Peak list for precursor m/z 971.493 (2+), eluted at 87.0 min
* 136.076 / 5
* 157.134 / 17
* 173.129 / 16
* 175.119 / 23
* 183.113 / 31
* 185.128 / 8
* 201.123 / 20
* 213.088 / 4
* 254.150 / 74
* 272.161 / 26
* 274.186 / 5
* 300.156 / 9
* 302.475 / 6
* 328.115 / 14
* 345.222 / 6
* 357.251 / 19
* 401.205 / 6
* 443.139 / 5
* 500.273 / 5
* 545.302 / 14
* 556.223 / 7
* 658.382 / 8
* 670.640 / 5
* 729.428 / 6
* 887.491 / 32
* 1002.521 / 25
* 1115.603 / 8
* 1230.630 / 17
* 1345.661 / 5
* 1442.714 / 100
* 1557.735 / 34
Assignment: VTAIDPDDLDGTAIAEAVR (confidence 99%)
Bond coverage: 15 of 18 | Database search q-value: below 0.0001 | Order taken from the database: V1-T2, G11-T12, A15-E16
Assignments:
| m/z | ion |
|---|---|
| 157.134 | int(AI-CO) |
| 173.129 | a2+ |
| 175.119 | y1+ |
| 183.113 | b2-H2O+ |
| 185.128 | int(AI) |
| 201.123 | b2+ |
| 213.088 | int(DP) |
| 254.150 | b3-H2O+ |
| 272.161 | b3+ |
| 274.186 | y2+ |
| 300.156 | int(AID) |
| 328.115 | int(DPD) |
| 345.222 | y3+ |
| 401.205 | int(TAID) |
| 443.139 | int(DPDD) |
| 500.273 | b5+ |
| 545.302 | y5+ |
| 556.223 | int(PDDLD) |
| 658.382 | y6+ |
| 729.428 | y7+ |
| 887.491 | y9+ |
| 1002.521 | y10+ |
| 1115.603 | y11+ |
| 1230.630 | y12+ |
| 1345.661 | y13+ |
| 1442.714 | y14+ |
| 1557.735 | y15+ |

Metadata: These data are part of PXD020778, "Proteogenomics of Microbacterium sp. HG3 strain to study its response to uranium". Sample origin: Microbacterium sp. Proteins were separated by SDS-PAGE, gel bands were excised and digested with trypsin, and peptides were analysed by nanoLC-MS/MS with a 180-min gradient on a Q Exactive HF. The sample: strain: HG3. The proteins had been digested by trypsin. Which instrument? Q Exactive HF.